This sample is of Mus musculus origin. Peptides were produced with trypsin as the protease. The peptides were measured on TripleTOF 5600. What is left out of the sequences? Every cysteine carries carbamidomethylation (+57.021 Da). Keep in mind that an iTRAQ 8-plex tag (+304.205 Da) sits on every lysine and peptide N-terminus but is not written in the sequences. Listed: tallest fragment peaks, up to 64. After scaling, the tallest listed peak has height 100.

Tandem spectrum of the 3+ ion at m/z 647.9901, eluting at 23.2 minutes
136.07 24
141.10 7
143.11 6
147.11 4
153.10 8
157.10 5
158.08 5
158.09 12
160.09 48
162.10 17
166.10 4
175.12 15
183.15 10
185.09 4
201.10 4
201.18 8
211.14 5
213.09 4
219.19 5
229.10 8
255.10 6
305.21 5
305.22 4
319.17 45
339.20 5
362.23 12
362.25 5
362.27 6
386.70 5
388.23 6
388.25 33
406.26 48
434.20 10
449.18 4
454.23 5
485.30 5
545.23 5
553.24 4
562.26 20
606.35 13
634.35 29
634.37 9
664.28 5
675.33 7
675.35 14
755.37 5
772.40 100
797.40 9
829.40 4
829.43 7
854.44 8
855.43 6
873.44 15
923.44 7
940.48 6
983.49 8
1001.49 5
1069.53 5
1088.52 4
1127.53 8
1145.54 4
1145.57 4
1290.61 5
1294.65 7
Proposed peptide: TPMYGSQTPLQDGSR
Certainty: high
Alternative assignments: none found
Modifications: only the fixed ones | Formula: C75[13C]7H132N23[15N]O28S | Calculated mass: 1940.9569 Da | Intensity explained: 71% | Cleavages seen: 12 of 14 | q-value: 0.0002 | Source protein: Transcription elongation factor SPT5 (Supt5h, O55201) | Position in protein: 778-792 | Protein's organism: Mus musculus | Neutral mass: 1940.948 Da | Residues the ladder does not order: P2-M3, G13-S14
Marked peaks: 136.07 is Imm-Y, 158.09 is y(1)-NH3, 160.09 is y(3)++, 175.12 is y(1), 183.15 is int PL-CO, 201.10 is int PM-CO, 211.14 is int PL, 229.10 is int PM, 319.17 is y(3), 386.70 is y(7)++, 406.26 is b(1), 434.20 is y(4), 454.23 is int PLQD, 485.30 is b(2)-H2O, 545.23 is y(5)-NH3, 562.26 is y(5), 606.35 is a(3), 634.35 is b(3), 664.28 is int PMYGSQ, 675.35 is y(6), 755.37 is y(7)-NH3, 772.40 is y(7), 797.40 is b(4), 854.44 is b(5), 855.43 is y(8)-H2O, 873.44 is y(8), 923.44 is b(6)-H2O, 983.49 is y(9)-H2O, 1001.49 is y(9), 1069.53 is b(7), 1088.52 is y(10), 1127.53 is y(11)-H2O, 1145.57 is y(11), 1290.61 is y(12)-H2O